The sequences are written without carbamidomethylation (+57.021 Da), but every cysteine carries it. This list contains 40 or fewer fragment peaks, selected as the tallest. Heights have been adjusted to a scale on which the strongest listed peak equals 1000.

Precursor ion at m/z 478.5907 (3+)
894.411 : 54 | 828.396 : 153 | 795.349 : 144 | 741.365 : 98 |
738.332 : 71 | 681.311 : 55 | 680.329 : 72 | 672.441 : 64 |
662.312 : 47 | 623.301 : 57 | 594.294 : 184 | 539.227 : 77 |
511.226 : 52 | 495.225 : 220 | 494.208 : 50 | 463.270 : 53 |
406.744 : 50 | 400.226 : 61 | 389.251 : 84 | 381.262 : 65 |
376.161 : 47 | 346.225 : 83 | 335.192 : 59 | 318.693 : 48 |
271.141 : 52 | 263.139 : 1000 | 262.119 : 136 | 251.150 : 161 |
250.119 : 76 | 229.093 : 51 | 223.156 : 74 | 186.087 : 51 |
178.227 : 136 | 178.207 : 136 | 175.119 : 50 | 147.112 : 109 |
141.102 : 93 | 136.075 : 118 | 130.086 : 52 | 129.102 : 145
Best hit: HLLK(+114.04)SFVCSTK, probability 0.99
PTMs: a diglycine remnant of ubiquitin on K4 | Molecular formula: C63H104N18O18S | Calculated mass: 1432.7497 Da | Bond coverage: 7 of 10 | Species: Homo sapiens | Neutral mass: 1432.750 Da
What each peak is: 129.10 is y1-H2O | 130.09 is y1-NH3 | 147.11 is y1 | 223.16 is a2 | 251.15 is b2 | 335.19 is y3 | 346.23 is b3-H2O | 494.21 is int. SFVC | 495.23 is y4 | 594.29 is y5 | 741.37 is y6 | 828.40 is y7

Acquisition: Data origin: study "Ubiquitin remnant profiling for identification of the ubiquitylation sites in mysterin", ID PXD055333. The specimen is from Homo sapiens. Conditions of this sample: strain: HEK293T; material: cells; genotype: mysterin wild type overexpression; extract: K-ε-GG ubiquitin remnant peptide enrichment. Proteolysis was carried out with trypsin. Note that the data were acquired on Orbitrap Fusion Lumos with HCD fragmentation.